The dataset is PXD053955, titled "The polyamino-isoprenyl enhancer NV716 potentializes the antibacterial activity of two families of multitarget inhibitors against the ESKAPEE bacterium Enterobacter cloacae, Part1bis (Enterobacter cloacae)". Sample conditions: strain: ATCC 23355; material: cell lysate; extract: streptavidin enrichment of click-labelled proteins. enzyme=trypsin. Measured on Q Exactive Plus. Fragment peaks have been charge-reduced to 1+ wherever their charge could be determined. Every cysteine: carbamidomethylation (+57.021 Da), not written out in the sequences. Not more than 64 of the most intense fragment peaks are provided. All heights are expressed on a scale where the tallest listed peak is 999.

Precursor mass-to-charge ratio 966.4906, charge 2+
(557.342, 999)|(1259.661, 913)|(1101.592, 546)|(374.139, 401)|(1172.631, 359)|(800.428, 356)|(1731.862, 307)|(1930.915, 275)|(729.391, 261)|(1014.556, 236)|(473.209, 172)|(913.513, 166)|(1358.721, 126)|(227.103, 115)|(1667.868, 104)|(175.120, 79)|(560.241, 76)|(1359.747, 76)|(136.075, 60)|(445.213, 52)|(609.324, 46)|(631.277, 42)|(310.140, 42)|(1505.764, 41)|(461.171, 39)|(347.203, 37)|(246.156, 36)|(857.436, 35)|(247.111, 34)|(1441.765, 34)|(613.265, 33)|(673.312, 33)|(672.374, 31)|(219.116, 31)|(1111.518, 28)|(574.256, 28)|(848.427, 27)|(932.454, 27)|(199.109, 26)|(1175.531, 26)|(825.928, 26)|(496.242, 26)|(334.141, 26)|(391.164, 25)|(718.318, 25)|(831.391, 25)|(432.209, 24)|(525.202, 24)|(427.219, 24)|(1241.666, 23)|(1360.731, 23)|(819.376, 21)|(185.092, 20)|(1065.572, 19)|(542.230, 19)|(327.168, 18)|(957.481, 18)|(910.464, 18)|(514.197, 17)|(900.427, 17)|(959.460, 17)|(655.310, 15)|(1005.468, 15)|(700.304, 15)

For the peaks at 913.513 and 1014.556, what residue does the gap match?
A gap of 101.043 fits threonine (T), residue mass 101.048.

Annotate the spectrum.
175.120 y1+ +R | 246.156 y2+ +A | 347.203 y3+ +T | 557.342 y5+ +PI | 672.374 y6+ +D | 729.391 y7+ +G | 800.428 y8+ +A | 913.513 y9+ +L | 1014.556 y10+ +T | 1101.592 y11+ +S | 1172.631 y12+ +A | 1259.661 y13+ +S | 1358.721 y14+ +V | 1505.764 y15+ +M(ox) | 1731.862 y17+ +PE | 427.219 b4+ | 574.256 b5+ +M(ox) | 831.391 b8+ +VSA | 1441.765 y15-CH4SO+ | 1667.868 y17-CH4SO+ | 857.436 y17-H2O++ | 609.324 b6-CH4SO+ | 655.310 b6-H2O+ | 957.481 parent-H2O++ | 185.092 internal-SP | 199.109 internal-PE-CO | 219.116 internal-M(ox)V-CO | 227.103 internal-PE | 247.111 internal-M(ox)V | 334.141 internal-M(ox)VS | 374.139 internal-PEM(ox) | 461.171 internal-SPEM(ox) | 473.209 internal-PEM(ox)V | 560.241 internal-PEM(ox)VS | 631.277 internal-PEM(ox)VSA

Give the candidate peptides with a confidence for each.
LSPEM(ox)VSASTLAGDPITAR - firm

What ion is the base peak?
At m/z 557.342: y5+, corresponding to the last 5 residues (PITAR), charge 1+.

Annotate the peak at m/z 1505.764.
At m/z 1505.764 the ion is y15+, which denotes the last 15 residues (MVSASTLAGDPITAR), charge 1+.

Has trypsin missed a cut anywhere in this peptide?
None present.